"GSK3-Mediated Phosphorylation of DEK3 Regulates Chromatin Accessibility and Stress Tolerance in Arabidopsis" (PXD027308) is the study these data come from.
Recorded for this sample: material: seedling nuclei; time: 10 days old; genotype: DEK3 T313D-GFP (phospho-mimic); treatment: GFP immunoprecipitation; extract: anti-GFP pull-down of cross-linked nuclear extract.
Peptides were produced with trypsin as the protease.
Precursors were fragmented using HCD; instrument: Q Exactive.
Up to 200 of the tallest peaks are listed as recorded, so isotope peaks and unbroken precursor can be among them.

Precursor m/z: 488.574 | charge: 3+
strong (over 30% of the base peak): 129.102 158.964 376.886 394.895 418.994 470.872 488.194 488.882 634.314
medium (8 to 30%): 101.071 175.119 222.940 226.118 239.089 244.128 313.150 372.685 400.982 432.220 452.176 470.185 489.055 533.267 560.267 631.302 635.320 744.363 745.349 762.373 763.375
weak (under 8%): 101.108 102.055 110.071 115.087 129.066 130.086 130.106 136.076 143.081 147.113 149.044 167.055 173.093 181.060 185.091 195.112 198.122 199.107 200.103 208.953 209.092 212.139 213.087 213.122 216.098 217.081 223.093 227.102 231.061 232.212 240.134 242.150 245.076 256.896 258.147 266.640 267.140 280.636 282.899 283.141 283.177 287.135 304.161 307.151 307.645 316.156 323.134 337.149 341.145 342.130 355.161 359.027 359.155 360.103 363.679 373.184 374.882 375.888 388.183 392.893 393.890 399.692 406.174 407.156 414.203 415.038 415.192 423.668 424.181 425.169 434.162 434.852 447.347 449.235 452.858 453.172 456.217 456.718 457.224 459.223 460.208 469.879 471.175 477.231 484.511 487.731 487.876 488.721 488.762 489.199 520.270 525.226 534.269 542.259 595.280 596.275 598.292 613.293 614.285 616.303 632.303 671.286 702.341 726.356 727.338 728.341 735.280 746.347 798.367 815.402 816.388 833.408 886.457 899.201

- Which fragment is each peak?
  [(101.07, "imm(Q)"), (101.11, "imm(K)"), (102.06, "imm(E)"), (173.09, "b3++"), (175.12, "y1"), (226.12, "b2-H2O"), (227.10, "b2-NH3"), (244.13, "b2"), (267.14, "y4++"), (280.64, "b5++"), (287.14, "y2-NH3"), (304.16, "y2"), (307.15, "b6-H2O++"), (307.65, "b6-NH3++"), (316.16, "b6++"), (341.15, "int TQE-H2O"), (359.16, "int TQE"), (372.69, "y6-H2O++"), (373.18, "y6-H2O++ 13C"), (388.18, "int TSQA"), (414.20, "b4-H2O"), (415.19, "y3-NH3"), (432.22, "y3"), (533.27, "y4"), (534.27, "y4 13C"), (542.26, "b5-H2O"), (560.27, "b5"), (613.29, "b6-H2O"), (616.30, "y5-H2O"), (631.30, "b6"), (632.30, "b6 13C"), (634.31, "y5"), (635.32, "y5 13C"), (702.34, "b7"), (744.36, "y6-H2O"), (745.35, "y6-NH3"), (746.35, "y6-NH3 13C"), (762.37, "y6"), (763.38, "y6 13C"), (815.40, "y7-H2O"), (816.39, "y7-NH3"), (833.41, "y7")]

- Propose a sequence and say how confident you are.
  DKTSQAAQTTQER
Confidence: 99%

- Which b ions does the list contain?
  b2, b3, b5, b6 and b7.

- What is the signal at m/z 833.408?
  m/z 833.408 corresponds to y7, i.e. the last 7 residues (AQTTQER), charge 1+.

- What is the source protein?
  Late embryogenesis abundant protein 7 (LEA7, Q96270), residues 60 to 72 (shared; other genes: 1).